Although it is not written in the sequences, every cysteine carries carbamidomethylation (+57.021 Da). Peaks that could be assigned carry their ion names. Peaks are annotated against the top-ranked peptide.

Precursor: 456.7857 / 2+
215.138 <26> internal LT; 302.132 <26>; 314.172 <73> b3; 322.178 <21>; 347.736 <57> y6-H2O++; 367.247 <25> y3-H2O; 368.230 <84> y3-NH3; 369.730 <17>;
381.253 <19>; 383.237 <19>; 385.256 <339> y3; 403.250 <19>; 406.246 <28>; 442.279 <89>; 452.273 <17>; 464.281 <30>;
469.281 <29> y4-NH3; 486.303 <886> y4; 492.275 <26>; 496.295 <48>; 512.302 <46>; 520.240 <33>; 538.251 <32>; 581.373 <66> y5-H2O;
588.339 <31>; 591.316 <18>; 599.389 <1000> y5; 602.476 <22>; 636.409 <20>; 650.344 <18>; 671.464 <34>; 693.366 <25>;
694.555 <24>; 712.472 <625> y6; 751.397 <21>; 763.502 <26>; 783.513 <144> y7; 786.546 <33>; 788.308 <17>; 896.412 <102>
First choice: EALLTPLR
ID confidence: highly likely
Modifications: none; Calculated monoisotopic mass: 911.5440 Da; Explained intensity: 80%; Bonds covered: 5 of 7; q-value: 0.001; Observed mass: 911.557 Da; Order not fixed by the main ion series: P6-R8

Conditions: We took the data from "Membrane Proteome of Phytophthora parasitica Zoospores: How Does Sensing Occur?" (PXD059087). The origin of the sample is Phytophthora nicotianae. Recorded for this sample: material: zoospore cell body membrane fraction; time: zoospore stage; medium: V8 liquid medium, then 2% water agar for 7 days, zoospores released in water; extract: membrane-enriched (Mem-PER), SDS-PAGE gel band in-gel tryptic digest. The protease used was trypsin. The instrument in this experiment was timsTOF Pro.